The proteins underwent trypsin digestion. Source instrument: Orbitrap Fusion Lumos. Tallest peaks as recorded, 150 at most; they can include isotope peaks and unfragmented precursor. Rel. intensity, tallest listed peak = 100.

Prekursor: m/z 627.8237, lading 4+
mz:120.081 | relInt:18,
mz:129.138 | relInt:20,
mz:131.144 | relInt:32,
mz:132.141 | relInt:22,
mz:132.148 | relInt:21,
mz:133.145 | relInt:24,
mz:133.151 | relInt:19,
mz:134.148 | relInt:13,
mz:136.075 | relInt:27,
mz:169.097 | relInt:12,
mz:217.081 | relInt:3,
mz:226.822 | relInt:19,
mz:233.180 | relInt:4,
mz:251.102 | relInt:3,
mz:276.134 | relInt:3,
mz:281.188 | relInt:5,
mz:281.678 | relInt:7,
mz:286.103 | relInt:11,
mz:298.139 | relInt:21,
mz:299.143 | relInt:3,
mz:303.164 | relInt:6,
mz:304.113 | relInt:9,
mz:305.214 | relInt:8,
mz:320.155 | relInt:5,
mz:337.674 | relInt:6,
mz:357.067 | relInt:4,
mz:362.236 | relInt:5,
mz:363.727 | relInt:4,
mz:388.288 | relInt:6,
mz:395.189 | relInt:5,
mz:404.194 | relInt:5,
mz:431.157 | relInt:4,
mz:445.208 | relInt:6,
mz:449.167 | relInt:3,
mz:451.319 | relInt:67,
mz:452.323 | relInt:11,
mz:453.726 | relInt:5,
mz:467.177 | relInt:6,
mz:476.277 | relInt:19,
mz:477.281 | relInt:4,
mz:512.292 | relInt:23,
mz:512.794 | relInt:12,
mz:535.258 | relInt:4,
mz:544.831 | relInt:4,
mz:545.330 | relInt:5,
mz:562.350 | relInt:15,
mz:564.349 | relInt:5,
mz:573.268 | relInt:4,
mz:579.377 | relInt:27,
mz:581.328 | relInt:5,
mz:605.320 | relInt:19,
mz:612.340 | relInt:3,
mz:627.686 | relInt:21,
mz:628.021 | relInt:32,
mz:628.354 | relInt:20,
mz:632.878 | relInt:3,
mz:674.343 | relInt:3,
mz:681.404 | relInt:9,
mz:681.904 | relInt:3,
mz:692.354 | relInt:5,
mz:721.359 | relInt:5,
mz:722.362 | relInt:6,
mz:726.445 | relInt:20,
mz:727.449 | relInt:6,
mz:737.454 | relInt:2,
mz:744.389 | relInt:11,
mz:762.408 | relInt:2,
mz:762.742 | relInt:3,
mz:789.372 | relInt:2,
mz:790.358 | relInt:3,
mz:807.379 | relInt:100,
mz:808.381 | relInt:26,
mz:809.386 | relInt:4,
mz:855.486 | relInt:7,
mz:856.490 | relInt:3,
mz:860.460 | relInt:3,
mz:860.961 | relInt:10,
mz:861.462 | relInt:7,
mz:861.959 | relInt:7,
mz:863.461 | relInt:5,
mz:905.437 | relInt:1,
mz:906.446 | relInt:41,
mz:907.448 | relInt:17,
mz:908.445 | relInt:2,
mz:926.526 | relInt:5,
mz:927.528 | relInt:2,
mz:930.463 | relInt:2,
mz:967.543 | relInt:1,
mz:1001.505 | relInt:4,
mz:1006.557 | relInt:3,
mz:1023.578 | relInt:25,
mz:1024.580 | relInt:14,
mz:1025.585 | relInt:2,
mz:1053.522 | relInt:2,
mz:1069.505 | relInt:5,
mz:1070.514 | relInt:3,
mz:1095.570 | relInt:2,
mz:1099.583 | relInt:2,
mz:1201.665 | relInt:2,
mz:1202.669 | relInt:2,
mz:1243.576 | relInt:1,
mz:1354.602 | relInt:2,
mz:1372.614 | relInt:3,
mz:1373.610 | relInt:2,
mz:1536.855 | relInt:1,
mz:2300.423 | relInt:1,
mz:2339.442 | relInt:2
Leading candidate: [+304.2071]-GNESDVYSSEIPAEFQK[+304.2071]
Confidence: 0.99
Also possible: none
Monoisotopic mass: 2507.2677 Da
Error: -0.8 ppm
Matched intensity: 74%
Cleavages seen: 15 of 16
Order not shown by the fragments: none
Peak labels: b5 (807.379), y1 (451.319), b6 (906.446), tag reporter (131.144), immonium Y (136.075), y2 (579.377), b5 isotope (808.381), y6 (1023.578), tag reporter (133.145), y6²⁺ (512.292), tag reporter (132.141), tag reporter (132.148), internal PAE (298.139), y3 (726.445), tag reporter (129.138), b2 (476.277), tag reporter (133.151), b3 (605.320), immonium F (120.081), b6 isotope (907.448), y2-NH3 (562.350), y6 isotope (1024.580), tag reporter (134.148), internal PA (169.097), y6²⁺ isotope (512.794), internal SSE-H2O (286.103), y1 isotope (452.323), internal SSE (304.113), whole tag (305.214), y2-NH3²⁺ (281.678), y4 (855.486), y3 isotope (727.449), internal YSSE (467.177), internal PAEF (445.208), b7 (1069.505), b1 (362.236), b4 (692.354), y5 (926.526), b5 2nd isotope (809.386), y3²⁺ (363.727), b2 isotope (477.281), internal PAEFQ (573.268), internal FQ (276.134), y6-NH3 (1006.557), internal ES (217.081), internal PAE isotope (299.143), internal YS (251.102), b10 (1372.614), b4-H2O (674.343), y4 isotope (856.490), b5-NH3 (790.358), b7 isotope (1070.514), y5 isotope (927.528), b5-H2O (789.372), y6 2nd isotope (1025.585), b10 isotope (1373.610), b10-H2O (1354.602), b6 2nd isotope (908.445), b9 (1243.576)